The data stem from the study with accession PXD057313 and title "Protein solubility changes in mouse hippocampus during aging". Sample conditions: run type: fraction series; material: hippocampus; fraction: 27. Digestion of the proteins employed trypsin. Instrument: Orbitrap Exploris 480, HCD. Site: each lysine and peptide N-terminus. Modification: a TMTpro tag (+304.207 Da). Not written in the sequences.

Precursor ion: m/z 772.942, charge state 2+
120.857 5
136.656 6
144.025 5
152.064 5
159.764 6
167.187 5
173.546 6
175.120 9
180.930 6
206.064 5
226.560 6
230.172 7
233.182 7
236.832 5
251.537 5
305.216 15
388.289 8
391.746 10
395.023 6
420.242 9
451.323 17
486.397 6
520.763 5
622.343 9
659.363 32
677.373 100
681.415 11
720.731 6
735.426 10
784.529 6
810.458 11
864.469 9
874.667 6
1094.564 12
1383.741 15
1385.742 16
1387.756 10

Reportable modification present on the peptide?
None to report.

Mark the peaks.
305.216 -> whole tag, 420.242 -> b1, 451.323 -> y1, 622.343 -> b3, 681.415 -> y3, 735.426 -> b4, 810.458 -> y4, 864.469 -> b5, 1094.564 -> b7

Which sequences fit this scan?
DTTLETEK
Chance of being right: 0.99